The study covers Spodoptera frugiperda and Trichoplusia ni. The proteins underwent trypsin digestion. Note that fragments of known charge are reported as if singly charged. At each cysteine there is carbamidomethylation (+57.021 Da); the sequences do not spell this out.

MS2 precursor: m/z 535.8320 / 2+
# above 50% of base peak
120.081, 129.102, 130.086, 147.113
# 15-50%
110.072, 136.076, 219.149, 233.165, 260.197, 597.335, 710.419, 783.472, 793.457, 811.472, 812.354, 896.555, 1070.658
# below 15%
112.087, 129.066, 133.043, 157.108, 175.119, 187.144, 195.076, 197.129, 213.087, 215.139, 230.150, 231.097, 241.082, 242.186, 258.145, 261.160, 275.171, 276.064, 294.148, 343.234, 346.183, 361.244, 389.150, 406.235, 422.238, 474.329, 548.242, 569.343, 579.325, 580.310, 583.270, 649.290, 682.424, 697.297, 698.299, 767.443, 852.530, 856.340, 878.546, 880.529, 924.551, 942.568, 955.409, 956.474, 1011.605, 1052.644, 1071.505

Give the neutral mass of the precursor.
In daltons, 1069.649, from (m/z − 1.00728) × 2.

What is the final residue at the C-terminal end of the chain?
Lysine, written K.

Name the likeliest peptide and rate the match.
RPLTEITLK
Certainty: 98%

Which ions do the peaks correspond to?
112.09 [Imm-R-NH3]; 129.10 [y1-H2O]; 130.09 [y1-NH3]; 147.11 [y1]; 242.19 [y2-H2O]; 260.20 [y2]; 343.23 [y3-H2O]; 361.24 [y3]; 406.24 [b7²⁺]; 474.33 [y4]; 569.34 [a5]; 579.33 [b5-H2O]; 580.31 [b5-NH3]; 597.34 [b5]; 682.42 [a6]; 710.42 [b6]; 783.47 [a7]; 793.46 [b7-H2O]; 811.47 [b7]; 896.56 [a8]; 924.55 [b8]; 1070.66 [precursor]

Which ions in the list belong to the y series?
y1, y2, y3 and y4.

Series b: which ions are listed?
b5, b6, b7 and b8.